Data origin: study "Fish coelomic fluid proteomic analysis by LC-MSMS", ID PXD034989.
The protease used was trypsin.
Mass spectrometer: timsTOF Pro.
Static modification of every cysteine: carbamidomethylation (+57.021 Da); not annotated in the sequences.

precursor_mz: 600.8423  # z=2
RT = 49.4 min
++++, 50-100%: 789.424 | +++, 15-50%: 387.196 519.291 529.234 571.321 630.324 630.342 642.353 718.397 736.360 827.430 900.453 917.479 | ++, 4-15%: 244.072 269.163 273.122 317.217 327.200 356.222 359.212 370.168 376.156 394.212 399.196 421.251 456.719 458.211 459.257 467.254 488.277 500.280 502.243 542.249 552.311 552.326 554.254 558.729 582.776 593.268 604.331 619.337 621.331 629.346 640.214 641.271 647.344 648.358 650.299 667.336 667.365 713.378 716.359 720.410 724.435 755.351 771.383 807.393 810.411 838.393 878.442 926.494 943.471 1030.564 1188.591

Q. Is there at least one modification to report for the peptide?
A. No, none.

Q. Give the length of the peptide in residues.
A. It has 12 residues.

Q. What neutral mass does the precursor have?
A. By the relation M = (m/z − 1.00728) × 2, M is 1199.670 Da.

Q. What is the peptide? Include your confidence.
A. AVLQAAQMAGLK
ID confidence: 99%

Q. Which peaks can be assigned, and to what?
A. [(789.424, "y8+"), (718.397, "y7+"), (917.479, "y9+"), (630.324, "y6-NH3+"), (900.453, "y9-NH3+"), (519.291, "y5+"), (399.196, "QAAQ internal"), (647.344, "y6+"), (1030.564, "y10+"), (317.217, "y3+")]

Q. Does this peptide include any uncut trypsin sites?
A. No missed sites.

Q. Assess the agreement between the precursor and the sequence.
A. The deviation from the calculated m/z of 600.8421 is +0.3 ppm.

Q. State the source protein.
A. Hypoxia up-regulated protein 1 (hyou1, A0A8D0CW97, Sander lucioperca), residues 179 to 190.

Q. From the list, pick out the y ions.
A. y3, y5, y6, y7, y8, y9 and y10.